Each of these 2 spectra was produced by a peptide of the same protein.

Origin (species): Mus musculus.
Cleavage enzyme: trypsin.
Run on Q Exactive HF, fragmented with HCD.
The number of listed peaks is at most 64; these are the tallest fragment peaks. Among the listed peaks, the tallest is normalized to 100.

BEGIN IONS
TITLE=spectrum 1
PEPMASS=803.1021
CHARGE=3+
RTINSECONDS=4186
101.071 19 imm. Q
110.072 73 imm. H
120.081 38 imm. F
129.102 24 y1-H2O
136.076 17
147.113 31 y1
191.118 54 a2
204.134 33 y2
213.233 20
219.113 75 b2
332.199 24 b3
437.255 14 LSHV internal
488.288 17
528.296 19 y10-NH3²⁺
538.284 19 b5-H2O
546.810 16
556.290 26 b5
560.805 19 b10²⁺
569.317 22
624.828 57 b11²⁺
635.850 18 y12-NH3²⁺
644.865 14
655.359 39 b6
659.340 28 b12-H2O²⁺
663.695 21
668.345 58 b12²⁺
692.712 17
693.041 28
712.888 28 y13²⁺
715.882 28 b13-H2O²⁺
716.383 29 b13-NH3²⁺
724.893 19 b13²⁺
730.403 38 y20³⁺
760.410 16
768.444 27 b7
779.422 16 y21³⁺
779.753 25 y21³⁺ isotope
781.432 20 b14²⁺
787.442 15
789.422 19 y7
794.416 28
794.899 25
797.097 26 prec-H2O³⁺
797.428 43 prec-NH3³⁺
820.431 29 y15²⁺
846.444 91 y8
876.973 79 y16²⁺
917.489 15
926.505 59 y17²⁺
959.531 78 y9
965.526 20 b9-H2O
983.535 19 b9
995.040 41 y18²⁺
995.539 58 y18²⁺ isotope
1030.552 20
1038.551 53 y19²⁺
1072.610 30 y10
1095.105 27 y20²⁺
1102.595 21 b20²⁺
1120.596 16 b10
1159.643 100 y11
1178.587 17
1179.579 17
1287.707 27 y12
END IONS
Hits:
1. AFLSHVISQHQSLLGNIRSDGK, 99%

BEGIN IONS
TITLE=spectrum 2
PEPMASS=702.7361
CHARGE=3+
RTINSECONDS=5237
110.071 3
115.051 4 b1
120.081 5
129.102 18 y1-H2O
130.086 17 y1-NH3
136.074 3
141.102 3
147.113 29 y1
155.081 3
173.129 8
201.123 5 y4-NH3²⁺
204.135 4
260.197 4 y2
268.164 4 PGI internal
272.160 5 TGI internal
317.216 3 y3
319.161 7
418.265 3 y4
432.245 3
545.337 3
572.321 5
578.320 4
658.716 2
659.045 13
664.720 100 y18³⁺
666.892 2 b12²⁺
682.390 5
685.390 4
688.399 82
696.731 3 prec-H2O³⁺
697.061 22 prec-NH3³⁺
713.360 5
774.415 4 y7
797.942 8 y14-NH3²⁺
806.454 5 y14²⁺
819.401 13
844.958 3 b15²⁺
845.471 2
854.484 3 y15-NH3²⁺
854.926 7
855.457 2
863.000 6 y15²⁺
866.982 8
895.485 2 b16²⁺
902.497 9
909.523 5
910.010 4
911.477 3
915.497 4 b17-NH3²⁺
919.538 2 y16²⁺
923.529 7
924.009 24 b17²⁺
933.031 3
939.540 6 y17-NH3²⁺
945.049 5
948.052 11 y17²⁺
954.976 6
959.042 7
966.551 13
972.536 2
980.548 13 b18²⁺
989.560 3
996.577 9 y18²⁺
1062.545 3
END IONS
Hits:
1. (carb)-APGIIPRISVREPMQTGIK, 85%
2. something unlisted, 15%

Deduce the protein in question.
ATP synthase F(1) complex subunit alpha, mitochondrial (Atp5f1a, Q03265).

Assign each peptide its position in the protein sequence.
APGIIPRISVREPMQTGIK (176-194), AFLSHVISQHQSLLGNIRSDGK (510-531).

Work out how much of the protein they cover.
The protein has 553 residues and they cover 41 of them (7%).